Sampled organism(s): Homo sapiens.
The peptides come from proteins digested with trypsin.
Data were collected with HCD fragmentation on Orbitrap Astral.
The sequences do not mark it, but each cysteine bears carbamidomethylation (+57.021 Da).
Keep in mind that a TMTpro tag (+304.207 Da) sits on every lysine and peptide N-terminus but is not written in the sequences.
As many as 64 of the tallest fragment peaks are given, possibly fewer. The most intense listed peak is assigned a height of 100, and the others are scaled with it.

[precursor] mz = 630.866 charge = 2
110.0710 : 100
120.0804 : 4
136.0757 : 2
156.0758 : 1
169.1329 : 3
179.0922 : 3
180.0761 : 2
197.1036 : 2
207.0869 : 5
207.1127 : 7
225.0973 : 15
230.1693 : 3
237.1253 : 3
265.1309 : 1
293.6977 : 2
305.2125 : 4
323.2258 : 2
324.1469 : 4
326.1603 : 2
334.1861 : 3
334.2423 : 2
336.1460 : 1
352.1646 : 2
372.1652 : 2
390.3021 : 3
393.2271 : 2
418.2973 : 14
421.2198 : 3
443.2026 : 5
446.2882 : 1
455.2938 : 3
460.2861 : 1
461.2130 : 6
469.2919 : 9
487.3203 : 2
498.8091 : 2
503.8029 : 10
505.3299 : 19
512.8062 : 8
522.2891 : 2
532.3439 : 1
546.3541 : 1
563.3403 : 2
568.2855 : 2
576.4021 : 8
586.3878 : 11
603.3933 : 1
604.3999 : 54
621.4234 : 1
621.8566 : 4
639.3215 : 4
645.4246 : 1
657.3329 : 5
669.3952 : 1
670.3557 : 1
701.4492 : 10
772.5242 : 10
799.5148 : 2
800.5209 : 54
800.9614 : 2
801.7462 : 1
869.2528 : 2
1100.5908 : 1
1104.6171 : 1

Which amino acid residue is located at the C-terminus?
Alanine (A).

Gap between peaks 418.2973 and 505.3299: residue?
The gap is 87.0326, which matches serine (S), residue mass 87.0320.

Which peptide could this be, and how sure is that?
ISVPVHSFA
Probability correct: 99%

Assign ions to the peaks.
mz,ion
110.07,imm(H)
800.52,b5
604.40,b3
505.33,b2
225.10,internal-HS
418.30,b1
586.39,b3-H2O
701.45,b4
772.52,a5
503.80,b7-H2O++
469.29,b6++
512.81,b7++
576.40,a3
461.21,y4
657.33,y6
207.09,internal-HS-H2O
443.20,y4-H2O
621.86,parent-H2O++
305.21,tag ion
639.32,y6-H2O
120.08,imm(F)
421.22,internal-PVHS
390.30,a1
237.13,y2
334.19,internal-PVH
372.17,internal-HSF
487.32,b2-H2O
197.10,internal-HS-CO
568.29,internal-PVHSF
460.29,b6-H2O++

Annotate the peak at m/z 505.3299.
The annotation at m/z 505.3299 is b2, which stands for the first 2 residues (IS), charge 1+.

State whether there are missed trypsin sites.
No site was missed.